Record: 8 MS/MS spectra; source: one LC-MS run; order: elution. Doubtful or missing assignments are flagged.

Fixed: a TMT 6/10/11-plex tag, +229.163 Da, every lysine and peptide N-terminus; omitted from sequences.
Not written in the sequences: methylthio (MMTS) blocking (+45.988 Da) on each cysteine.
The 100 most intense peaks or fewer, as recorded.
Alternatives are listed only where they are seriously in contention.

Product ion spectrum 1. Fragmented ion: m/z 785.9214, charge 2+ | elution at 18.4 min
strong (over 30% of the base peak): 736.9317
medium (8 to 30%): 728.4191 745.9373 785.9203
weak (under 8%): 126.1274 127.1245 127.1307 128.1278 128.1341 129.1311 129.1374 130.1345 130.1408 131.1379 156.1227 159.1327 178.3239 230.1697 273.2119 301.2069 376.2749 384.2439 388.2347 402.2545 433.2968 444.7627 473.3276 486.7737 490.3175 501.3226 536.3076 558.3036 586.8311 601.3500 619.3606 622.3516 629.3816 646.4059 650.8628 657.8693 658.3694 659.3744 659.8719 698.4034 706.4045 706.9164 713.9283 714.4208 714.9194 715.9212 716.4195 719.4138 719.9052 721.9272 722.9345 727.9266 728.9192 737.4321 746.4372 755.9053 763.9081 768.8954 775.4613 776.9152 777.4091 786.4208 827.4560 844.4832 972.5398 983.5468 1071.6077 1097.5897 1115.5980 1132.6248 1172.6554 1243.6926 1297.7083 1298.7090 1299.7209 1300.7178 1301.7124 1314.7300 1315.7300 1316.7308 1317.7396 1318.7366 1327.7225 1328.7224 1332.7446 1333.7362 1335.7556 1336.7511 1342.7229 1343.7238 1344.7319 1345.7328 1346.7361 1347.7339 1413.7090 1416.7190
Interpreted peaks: y1 at 376.2749; y2 at 433.2968; y3 at 490.3175; y4 at 619.3606; y5 at 775.4613; y5++ at 388.2347; b1 at 301.2069; b2 at 402.2545; b3 at 501.3226; b4 at 629.3816; y4-H2O at 601.3500; y6-H3PO4 at 844.4832; y7-H3PO4 at 972.5398; y7-H3PO4++ at 486.7737; y8-H3PO4 at 1071.6077; y8-H3PO4++ at 536.3076; y9-H3PO4 at 1172.6554; y9-H3PO4++ at 586.8311; b2-H2O at 384.2439; b5-H3PO4 at 698.4034; b7-H3PO4 at 983.5468; b9-H3PO4 at 1097.5897; a1 at 273.2119; a3 at 473.3276; parent-H3PO4++ at 736.9317; parent-H2O++ at 776.9152; parent++ at 785.9203; tag ion at 230.1697; reporter at 126.1274; reporter at 127.1245; reporter at 127.1307; reporter at 128.1278; reporter at 128.1341; reporter at 129.1311; reporter at 129.1374; reporter at 130.1345; reporter at 130.1408; reporter at 131.1379; parent-H3PO4++ 13C at 737.4321; parent++ 13C at 786.4208
Best match: ATVQS[Phospho]REGGK
P(correct): 0.40
Not ruled out: AT[Phospho]VQSREGGK [0.20]; anything else [0.40]

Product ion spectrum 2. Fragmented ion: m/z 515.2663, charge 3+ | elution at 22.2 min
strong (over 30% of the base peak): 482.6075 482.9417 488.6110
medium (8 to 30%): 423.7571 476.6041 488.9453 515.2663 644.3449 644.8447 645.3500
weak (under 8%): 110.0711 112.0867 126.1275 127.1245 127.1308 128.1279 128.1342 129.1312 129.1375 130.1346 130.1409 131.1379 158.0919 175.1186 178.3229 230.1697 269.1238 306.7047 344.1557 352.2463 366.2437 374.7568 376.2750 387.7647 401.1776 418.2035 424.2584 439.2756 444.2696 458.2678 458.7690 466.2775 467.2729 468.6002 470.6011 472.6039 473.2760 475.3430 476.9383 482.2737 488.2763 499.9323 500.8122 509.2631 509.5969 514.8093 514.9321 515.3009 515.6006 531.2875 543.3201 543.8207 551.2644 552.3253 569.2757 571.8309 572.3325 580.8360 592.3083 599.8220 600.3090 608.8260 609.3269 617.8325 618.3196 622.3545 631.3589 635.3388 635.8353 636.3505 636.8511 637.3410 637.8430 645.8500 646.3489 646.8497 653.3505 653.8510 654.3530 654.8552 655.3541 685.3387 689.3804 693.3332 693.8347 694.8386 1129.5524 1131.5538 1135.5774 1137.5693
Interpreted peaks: y1 at 175.1186; y4 at 418.2035; y5 at 531.2875; b3++ at 366.2437; b4++ at 423.7571; b7++ at 592.3083; b9++ at 685.3387; y1-NH3 at 158.0919; y3-NH3 at 344.1557; y4-NH3 at 401.1776; y6-H3PO4 at 600.3090; b5-H3PO4++ at 458.2678; b7-H3PO4++ at 543.3201; b8-H3PO4++ at 571.8309; b9-H3PO4++ at 636.3505; parent-H3PO4+++ at 482.6075; parent-H2O+++ at 509.2631; parent+++ at 515.2663; Imm-R-NH3 at 112.0867; tag ion at 230.1697; reporter at 126.1275; reporter at 127.1245; reporter at 127.1308; reporter at 128.1279; reporter at 128.1342; reporter at 129.1312; reporter at 129.1375; reporter at 130.1346; reporter at 130.1409; reporter at 131.1379; b4++ 13C at 424.2584; b5-H3PO4++ 13C at 458.7690; parent-H3PO4+++ 13C at 482.9417; parent-H2O+++ 13C at 509.5969; parent+++ 13C at 515.6006; b7-H3PO4++ 13C at 543.8207; b8-H3PO4++ 13C at 572.3325; b9-H3PO4++ 13C at 636.8511
Best match: GSKDS[Phospho]LGGER
P(correct): 0.98
Not ruled out: none
Backbone bonds with an ion: 6 of 9; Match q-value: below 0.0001; Source protein: EH domain-binding protein 1-like protein 1 (Ehbp1l1, Q99MS7); Organism: Mus musculus; Order taken from the database: G1-K3, G8-E9

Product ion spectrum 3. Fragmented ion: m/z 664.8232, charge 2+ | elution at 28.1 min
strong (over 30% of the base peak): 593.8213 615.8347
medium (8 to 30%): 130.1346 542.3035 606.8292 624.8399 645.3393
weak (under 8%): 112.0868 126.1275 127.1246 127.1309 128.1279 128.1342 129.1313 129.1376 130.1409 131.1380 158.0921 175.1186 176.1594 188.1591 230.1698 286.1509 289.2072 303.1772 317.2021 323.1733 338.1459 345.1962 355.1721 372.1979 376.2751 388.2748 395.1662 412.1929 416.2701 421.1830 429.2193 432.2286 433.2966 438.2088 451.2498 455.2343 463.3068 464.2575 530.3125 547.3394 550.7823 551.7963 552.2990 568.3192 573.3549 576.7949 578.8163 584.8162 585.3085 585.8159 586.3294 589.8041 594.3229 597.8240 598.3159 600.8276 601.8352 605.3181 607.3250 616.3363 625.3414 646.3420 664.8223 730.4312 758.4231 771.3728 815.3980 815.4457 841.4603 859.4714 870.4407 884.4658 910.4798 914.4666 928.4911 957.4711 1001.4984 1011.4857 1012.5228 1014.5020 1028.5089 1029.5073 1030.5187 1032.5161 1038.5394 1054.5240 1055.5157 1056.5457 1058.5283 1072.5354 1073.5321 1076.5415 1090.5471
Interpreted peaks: y1 at 175.1186; y2 at 303.1772; b1 at 317.2021; b2 at 416.2701; b3 at 530.3125; b4 at 645.3393; b5 at 758.4231; b6 at 859.4714; y1-NH3 at 158.0921; y2-NH3 at 286.1509; y3-H3PO4 at 372.1979; y5-H3PO4 at 586.3294; y7-H3PO4 at 815.3980; y8-H3PO4 at 914.4666; b6-H2O at 841.4603; b7-H3PO4 at 928.4911; b8-H3PO4 at 1056.5457; a1 at 289.2072; a2 at 388.2748; a5 at 730.4312; parent-H3PO4++ at 615.8347; parent++ at 664.8223; Imm-R-NH3 at 112.0868; tag ion at 230.1698; reporter at 126.1275; reporter at 127.1246; reporter at 127.1309; reporter at 128.1279; reporter at 128.1342; reporter at 129.1313; reporter at 129.1376; reporter at 130.1346; reporter at 130.1409; reporter at 131.1380; parent-H3PO4++ 13C at 616.3363; b4 13C at 646.3420
Best match: SVNDLTS[Phospho]QR
P(correct): 0.95
Not ruled out: none
Backbone bonds with an ion: 8 of 8; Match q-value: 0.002; Source protein: Myosin-7 (Myh7, Q91Z83); Organism: Mus musculus; Order taken from the database: none

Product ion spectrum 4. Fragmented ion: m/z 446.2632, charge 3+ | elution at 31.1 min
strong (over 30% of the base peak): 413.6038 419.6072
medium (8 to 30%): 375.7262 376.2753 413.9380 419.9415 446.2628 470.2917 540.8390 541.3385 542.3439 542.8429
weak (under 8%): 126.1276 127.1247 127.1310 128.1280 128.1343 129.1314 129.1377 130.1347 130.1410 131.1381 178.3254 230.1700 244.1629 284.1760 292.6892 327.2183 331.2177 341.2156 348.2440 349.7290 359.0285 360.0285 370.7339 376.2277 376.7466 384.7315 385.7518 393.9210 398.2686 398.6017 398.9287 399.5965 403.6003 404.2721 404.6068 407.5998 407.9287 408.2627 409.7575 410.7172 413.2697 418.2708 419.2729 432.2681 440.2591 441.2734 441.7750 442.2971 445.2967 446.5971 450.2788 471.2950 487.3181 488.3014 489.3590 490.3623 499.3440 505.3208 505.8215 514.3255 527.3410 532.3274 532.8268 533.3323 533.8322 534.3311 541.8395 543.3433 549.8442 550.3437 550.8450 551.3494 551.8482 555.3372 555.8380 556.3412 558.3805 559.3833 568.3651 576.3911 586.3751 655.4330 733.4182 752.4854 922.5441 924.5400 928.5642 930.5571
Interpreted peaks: y1 at 376.2753; y2 at 489.3590; b1 at 331.2177; b2 at 487.3181; b2++ at 244.1629; b3++ at 292.6892; b4++ at 341.2156; y3-H3PO4 at 558.3805; y4-H3PO4 at 655.4330; y5-H3PO4 at 752.4854; y5-H3PO4++ at 376.7466; b2-NH3 at 470.2917; b3-NH3++ at 284.1760; b5-H3PO4++ at 375.7262; b6-H3PO4++ at 432.2681; parent-H3PO4+++ at 413.6038; parent-H2O+++ at 440.2591; parent+++ at 446.2628; tag ion at 230.1700; reporter at 126.1276; reporter at 127.1247; reporter at 127.1310; reporter at 128.1280; reporter at 128.1343; reporter at 129.1314; reporter at 129.1377; reporter at 130.1347; reporter at 130.1410; reporter at 131.1381; b5-H3PO4++ 13C at 376.2277; parent-H3PO4+++ 13C at 413.9380; parent+++ 13C at 446.5971; b2-NH3 13C at 471.2950; y2 13C at 490.3623; y3-H3PO4 13C at 559.3833
Best match: TRPPS[Phospho]LK
P(correct): 0.99
Not ruled out: none
Backbone bonds with an ion: 6 of 6; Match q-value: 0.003; Source protein: Transforming acidic coiled-coil-containing protein 2 (Tacc2, Q9JJG0); Organism: Mus musculus; Order taken from the database: none

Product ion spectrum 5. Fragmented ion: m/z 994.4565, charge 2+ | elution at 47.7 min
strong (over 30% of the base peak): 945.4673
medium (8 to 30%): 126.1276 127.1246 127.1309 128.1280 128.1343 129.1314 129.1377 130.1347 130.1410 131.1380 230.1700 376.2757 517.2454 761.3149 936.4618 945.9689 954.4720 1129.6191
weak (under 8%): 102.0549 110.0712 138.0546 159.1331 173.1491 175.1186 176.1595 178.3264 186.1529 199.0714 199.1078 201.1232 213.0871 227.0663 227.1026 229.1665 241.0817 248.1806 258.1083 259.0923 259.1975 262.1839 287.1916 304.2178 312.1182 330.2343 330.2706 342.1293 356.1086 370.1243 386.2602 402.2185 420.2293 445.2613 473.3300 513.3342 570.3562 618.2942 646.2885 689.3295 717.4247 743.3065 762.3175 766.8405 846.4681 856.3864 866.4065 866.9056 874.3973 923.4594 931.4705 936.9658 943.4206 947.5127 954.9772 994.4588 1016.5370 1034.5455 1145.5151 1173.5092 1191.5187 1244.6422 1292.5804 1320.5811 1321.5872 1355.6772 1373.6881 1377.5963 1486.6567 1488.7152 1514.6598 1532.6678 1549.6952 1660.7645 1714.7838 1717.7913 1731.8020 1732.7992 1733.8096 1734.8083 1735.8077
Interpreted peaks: y1 at 376.2757; y2 at 513.3342; y3 at 570.3562; y4 at 717.4247; y5 at 846.4681; y6 at 947.5127; b1 at 287.1916; b2 at 402.2185; b3 at 517.2454; b4 at 646.2885; b5 at 761.3149; b6 at 874.3973; y7-H3PO4 at 1016.5370; y8-H3PO4 at 1129.6191; y9-H3PO4 at 1244.6422; y10-H3PO4 at 1373.6881; y11-H3PO4 at 1488.7152; b5-H2O at 743.3065; b6-H2O at 856.3864; b7-H3PO4 at 943.4206; b9-H3PO4 at 1173.5092; b10-H3PO4 at 1320.5811; b11-H3PO4 at 1377.5963; b12-H3PO4 at 1514.6598; a1 at 259.1975; a4 at 618.2942; parent-H3PO4++ at 945.4673; parent++ at 994.4588; Imm-E at 102.0549; Imm-H at 110.0712; tag ion at 230.1700; reporter at 126.1276; reporter at 127.1246; reporter at 127.1309; reporter at 128.1280; reporter at 128.1343; reporter at 129.1314; reporter at 129.1377; reporter at 130.1347; reporter at 130.1410; reporter at 131.1380; b5 13C at 762.3175; parent-H3PO4++ 13C at 945.9689; b10-H3PO4 13C at 1321.5872
Best match: GDDEDIS[Phospho]TEFGHK
P(correct): 0.98
Not ruled out: none
Backbone bonds with an ion: 12 of 12; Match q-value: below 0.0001; Source protein: Histidine-rich calcium-binding protein (Hrc, Q9WVE4); Organism: Mus musculus; Order taken from the database: none

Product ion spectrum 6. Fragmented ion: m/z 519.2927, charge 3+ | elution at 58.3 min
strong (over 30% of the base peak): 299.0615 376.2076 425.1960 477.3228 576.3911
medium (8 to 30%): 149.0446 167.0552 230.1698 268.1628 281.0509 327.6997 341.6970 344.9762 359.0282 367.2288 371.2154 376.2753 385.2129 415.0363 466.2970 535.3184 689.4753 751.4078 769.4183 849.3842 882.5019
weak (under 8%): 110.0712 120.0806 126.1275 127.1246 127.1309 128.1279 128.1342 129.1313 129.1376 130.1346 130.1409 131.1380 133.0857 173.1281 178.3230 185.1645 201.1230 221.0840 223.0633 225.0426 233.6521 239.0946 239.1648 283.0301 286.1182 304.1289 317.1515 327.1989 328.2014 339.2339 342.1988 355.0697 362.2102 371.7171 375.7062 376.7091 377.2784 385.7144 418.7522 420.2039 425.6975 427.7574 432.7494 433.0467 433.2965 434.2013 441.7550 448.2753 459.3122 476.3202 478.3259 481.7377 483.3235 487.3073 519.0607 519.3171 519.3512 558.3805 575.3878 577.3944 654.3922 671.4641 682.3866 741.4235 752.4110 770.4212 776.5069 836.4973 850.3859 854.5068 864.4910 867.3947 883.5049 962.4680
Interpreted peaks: y1 at 376.2753; y2 at 477.3228; y2++ at 239.1648; y3 at 576.3911; y4 at 689.4753; y5 at 776.5069; b1 at 367.2288; b2 at 466.2970; b2++ at 233.6521; b3++ at 317.1515; b5 at 867.3947; b5++ at 434.2013; y2-H2O at 459.3122; y3-H2O at 558.3805; y4-H2O at 671.4641; b3-H3PO4 at 535.3184; b3-H3PO4++ at 268.1628; b4-H3PO4 at 682.3866; b4-H3PO4++ at 341.6970; b5-H3PO4 at 769.4183; b5-H2O at 849.3842; b5-H3PO4++ at 385.2129; b5-H2O++ at 425.1960; b6-H3PO4 at 882.5019; b6-H2O at 962.4680; b6-H3PO4++ at 441.7550; b6-H2O++ at 481.7377; a1 at 339.2339; internal-SL-CO at 173.1281; internal-SL at 201.1230; Imm-H at 110.0712; Imm-F at 120.0806; tag ion at 230.1698; reporter at 126.1275; reporter at 127.1246; reporter at 127.1309; reporter at 128.1279; reporter at 128.1342; reporter at 129.1313; reporter at 129.1376; reporter at 130.1346; reporter at 130.1409; reporter at 131.1380; b4-H3PO4++ 13C at 342.1988; y1 13C at 377.2784; b5-H3PO4++ 13C at 385.7144; b5-H2O++ 13C at 425.6975; y2 13C at 478.3259; y3 13C at 577.3944; b5-H3PO4 13C at 770.4212; b5-H2O 13C at 850.3859; b6-H3PO4 13C at 883.5049
Best match: HVS[Phospho]FSLVTK
P(correct): 0.99
Not ruled out: none
Backbone bonds with an ion: 8 of 8; Source protein: Leucine-rich repeat-containing protein 30 (Lrrc30, Q3UV48); Organism: Mus musculus; Order taken from the database: none

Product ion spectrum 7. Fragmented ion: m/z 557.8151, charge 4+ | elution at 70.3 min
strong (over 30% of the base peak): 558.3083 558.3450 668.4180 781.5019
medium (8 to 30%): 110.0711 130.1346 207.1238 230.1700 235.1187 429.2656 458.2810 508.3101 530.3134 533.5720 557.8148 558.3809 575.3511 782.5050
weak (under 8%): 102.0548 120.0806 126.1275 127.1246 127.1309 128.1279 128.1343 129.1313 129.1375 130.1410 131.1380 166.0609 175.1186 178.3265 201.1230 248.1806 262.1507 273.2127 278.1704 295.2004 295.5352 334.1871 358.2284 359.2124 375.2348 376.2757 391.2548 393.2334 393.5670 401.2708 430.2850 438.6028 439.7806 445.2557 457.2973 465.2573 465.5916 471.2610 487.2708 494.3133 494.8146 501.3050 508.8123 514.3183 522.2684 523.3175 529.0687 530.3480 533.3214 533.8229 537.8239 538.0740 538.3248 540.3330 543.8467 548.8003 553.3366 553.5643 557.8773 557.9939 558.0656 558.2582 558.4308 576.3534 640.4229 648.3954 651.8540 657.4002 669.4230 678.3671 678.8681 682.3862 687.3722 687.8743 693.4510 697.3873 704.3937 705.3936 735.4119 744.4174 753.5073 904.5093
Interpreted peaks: y1 at 175.1186; y2 at 262.1507; y3 at 375.2348; y5 at 575.3511; y6 at 704.3937; y8 at 904.5093; b8+++ at 471.2610; y6-NH3 at 687.3722; b8-H3PO4++ at 657.4002; b8-H2O++ at 697.3873; a1 at 273.2127; parent-H3PO4++++ at 533.3214; parent-NH3++++ at 553.5643; parent++++ at 557.8148; Imm-E at 102.0548; tag ion at 230.1700; reporter at 126.1275; reporter at 127.1246; reporter at 127.1309; reporter at 128.1279; reporter at 128.1343; reporter at 129.1313; reporter at 129.1375; reporter at 130.1346; reporter at 130.1410; reporter at 131.1380; parent-H3PO4++++ 13C at 533.5720; parent-H3PO4++++ 13C2 at 533.8229; parent++++ 13C at 558.0656; y5 13C at 576.3534; y6 13C at 705.3936
Best match: AKRS[Phospho]LTESLESILSR
P(correct): 0.45
Not ruled out: AKRSLT[Phospho]ESLESILSR [0.45]
Source protein: TBC1 domain family member 1 (Tbc1d1, Q60949); Organism: Mus musculus

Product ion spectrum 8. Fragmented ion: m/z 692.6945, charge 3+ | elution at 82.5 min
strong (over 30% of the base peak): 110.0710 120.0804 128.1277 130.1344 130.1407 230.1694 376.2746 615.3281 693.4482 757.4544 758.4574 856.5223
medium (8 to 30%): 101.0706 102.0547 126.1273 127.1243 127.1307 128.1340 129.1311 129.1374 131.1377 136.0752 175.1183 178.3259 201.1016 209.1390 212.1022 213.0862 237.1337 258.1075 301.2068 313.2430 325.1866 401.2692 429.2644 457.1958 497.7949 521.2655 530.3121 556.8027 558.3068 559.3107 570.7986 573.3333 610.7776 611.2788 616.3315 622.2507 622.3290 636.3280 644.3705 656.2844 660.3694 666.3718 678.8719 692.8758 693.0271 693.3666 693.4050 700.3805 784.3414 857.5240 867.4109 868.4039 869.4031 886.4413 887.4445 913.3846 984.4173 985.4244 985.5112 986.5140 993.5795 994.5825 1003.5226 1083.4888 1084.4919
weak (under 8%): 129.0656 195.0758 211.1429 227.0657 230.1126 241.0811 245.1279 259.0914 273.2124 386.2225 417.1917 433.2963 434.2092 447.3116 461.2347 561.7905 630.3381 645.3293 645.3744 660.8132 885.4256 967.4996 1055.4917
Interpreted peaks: y1 at 175.1183; y5 at 573.3333; y6 at 644.3705; y7 at 757.4544; y8 at 856.5223; y9 at 993.5795; b4 at 656.2844; b5 at 784.3414; b6 at 913.3846; b7 at 984.4173; b8 at 1083.4888; b9++ at 610.7776; b2-H3PO4 at 386.2225; b4-H3PO4 at 558.3068; b7-H3PO4 at 886.4413; b8-H3PO4 at 985.5112; b9-H3PO4++ at 561.7905; a8 at 1055.4917; Imm-Q at 101.0706; Imm-E at 102.0547; Imm-H at 110.0710; tag ion at 230.1694; reporter at 126.1273; reporter at 127.1243; reporter at 127.1307; reporter at 128.1277; reporter at 128.1340; reporter at 129.1311; reporter at 129.1374; reporter at 130.1344; reporter at 130.1407; reporter at 131.1377; b4-H3PO4 13C at 559.3107; b9++ 13C at 611.2788; y6 13C at 645.3744; y7 13C at 758.4574; y8 13C at 857.5240; b7-H3PO4 13C at 887.4445; b7 13C at 985.4244; b8-H3PO4 13C at 986.5140; y9 13C at 994.5825; b8 13C at 1084.4919
Best match: SS[Phospho]TAQEAVHVIAGLLDR
P(correct): 0.50
Not ruled out: S[Phospho]STAQEAVHVIAGLLDR [0.35]; SST[Phospho]AQEAVHVIAGLLDR [0.15]
Source protein: Secernin-2 (Scrn2, Q8VCA8); Organism: Mus musculus

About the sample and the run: The sample material stems from Mus musculus. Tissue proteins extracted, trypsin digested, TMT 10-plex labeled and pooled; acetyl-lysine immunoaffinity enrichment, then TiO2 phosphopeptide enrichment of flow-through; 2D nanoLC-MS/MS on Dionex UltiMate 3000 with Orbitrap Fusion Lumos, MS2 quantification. Sample conditions: strain: C57BL/6J; material: quadriceps muscle; extract: TiO2 phosphopeptide enrichment (acetyl-lysine flow-through); sex: female; mixed groups: young, aged, aged + Corylin, pooled reference. Cleavage enzyme: trypsin. Data acquired on Orbitrap Fusion Lumos.